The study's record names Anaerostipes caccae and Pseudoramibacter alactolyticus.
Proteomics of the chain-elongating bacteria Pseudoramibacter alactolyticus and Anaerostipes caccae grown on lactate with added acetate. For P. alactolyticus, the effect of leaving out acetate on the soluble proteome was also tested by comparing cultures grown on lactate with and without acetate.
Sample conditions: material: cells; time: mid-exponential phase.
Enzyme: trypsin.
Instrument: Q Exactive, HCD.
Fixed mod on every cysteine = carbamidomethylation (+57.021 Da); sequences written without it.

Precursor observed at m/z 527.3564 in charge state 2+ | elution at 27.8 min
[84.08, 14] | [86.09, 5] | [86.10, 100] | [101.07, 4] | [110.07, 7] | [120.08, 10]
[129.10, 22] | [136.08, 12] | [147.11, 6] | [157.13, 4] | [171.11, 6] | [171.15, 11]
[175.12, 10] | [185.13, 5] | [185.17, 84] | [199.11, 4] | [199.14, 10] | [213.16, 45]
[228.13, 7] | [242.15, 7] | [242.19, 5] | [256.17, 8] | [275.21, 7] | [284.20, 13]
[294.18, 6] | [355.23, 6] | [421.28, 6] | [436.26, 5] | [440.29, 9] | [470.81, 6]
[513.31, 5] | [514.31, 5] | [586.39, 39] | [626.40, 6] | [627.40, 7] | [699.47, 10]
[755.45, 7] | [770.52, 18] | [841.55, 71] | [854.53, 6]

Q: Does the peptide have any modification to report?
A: No.

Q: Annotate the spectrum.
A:
- y1, 147.11
- y2, 275.21
- y5, 586.39
- y7, 770.52
- y8, 841.55
- y8++, 421.28
- y9++, 470.81
- b2, 213.16
- b3, 284.20
- b4, 355.23
- y1-H2O, 129.10
- a2, 185.17
- internal AL-CO, 157.13
- internal VA, 171.11
- internal AL, 185.13
- internal PT, 199.11
- internal VAA, 242.15
- internal LK, 242.19
- internal AAL, 256.17
- internal PTLK, 440.29
- imm K-NH3, 84.08
- imm L/I, 86.10

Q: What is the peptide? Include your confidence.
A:
* LVAALPTLKK	0.99